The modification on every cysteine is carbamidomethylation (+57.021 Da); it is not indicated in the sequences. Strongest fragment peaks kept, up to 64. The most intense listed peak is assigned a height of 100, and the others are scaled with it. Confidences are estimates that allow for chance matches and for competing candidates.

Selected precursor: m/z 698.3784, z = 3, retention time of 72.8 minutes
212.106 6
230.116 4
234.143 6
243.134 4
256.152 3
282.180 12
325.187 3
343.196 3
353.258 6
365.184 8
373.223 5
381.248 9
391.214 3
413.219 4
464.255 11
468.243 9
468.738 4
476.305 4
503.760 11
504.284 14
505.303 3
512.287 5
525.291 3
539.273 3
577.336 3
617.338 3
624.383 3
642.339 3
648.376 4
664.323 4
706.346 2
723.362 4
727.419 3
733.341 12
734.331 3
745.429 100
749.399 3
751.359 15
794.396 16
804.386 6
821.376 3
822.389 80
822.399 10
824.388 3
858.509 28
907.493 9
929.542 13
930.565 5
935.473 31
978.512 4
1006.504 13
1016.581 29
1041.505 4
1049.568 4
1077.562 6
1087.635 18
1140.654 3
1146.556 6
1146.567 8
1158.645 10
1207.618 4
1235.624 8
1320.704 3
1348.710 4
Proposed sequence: RYAICSALAASALPALVMSK
Assignment confidence: confident
Modified residues: only the fixed ones; Chemical formula: C92H157N25O26S2; Calculated monoisotopic mass: 2092.1173 Da; Explained intensity: 84%; Backbone bonds with an ion: 16 of 19; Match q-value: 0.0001; Precursor neutral mass: 2092.113 Da; Order taken from the database: R1-A3, S19-K20
Marked peaks: 234.14 y2, 282.18 int. ALP, 343.20 int. SALA, 365.18 y3, 373.22 y7 2+, 381.25 int. PALV, 391.21 b3, 464.26 y4, 468.24 b8 2+, 503.76 b9 2+, 504.28 b4, 512.29 int. PALVM, 539.27 b10 2+, 577.34 y5, 648.38 y6, 664.32 b5, 723.36 a6, 727.42 y7-H2O, 733.34 b6-H2O, 734.33 b6-NH3, 745.43 y7, 751.36 b6, 794.40 a7, 804.39 b7-H2O, 822.39 b7, 858.51 y8, 929.54 y9, 935.47 b8, 978.51 a9, 1006.50 b9, 1016.58 y10, 1077.56 b10, 1087.64 y11, 1140.65 y12-H2O, 1146.57 b11-H2O, 1158.65 y12, 1207.62 a12, 1235.62 b12, 1320.70 a13, 1348.71 b13

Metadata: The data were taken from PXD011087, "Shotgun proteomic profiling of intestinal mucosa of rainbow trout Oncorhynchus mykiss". Sampled organism(s): Oncorhynchus mykiss. Conditions of this sample: material: posterior intestinal mucosa; treatment: mock exposure (sterile tryptic soya broth); time: 3 days post exposure; extract: FASP tryptic digest. The protease here was trypsin. The data come from TripleTOF 5600.